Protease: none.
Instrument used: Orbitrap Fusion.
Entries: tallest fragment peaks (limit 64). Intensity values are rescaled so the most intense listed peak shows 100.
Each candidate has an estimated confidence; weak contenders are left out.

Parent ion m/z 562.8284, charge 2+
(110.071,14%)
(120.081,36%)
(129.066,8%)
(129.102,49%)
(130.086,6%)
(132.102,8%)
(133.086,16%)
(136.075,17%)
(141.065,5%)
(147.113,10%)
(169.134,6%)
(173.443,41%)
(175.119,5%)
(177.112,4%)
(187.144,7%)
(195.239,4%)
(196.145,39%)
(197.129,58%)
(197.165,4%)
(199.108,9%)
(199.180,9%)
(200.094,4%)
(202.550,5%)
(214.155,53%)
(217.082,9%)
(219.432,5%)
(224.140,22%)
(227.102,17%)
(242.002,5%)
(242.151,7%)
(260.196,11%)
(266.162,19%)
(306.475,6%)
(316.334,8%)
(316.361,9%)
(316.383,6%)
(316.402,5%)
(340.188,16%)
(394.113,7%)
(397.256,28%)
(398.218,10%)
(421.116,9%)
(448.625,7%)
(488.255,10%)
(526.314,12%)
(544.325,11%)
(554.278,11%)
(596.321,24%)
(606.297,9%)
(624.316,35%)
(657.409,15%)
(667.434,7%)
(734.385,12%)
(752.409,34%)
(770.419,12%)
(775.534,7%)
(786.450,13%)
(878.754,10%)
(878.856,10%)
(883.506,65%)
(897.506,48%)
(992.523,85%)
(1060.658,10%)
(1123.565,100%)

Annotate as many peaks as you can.
110.071 is imm(H); 120.081 is imm(F); 132.102 is y1; 214.155 is a2; 224.140 is b2-H2O; 242.151 is b2; 260.196 is y2; 340.188 is int(LPE); 397.256 is y3; 398.218 is int(LFH); 526.314 is y4-H2O; 544.325 is y4; 624.316 is int(PELFH); 657.409 is y5; 752.409 is int(PELFHK); 786.450 is y6; 883.506 is y7

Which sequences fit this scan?
  QLPELFHKI: secure

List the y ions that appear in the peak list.
y1, y2, y3, y4, y5, y6 and y7.

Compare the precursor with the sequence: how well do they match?
A theoretical m/z of 562.8268 puts the error at +2.9 ppm.

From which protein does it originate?
Voltage-gated potassium channel subunit beta-2 (KCNAB2, Q13303), residues 228 to 236.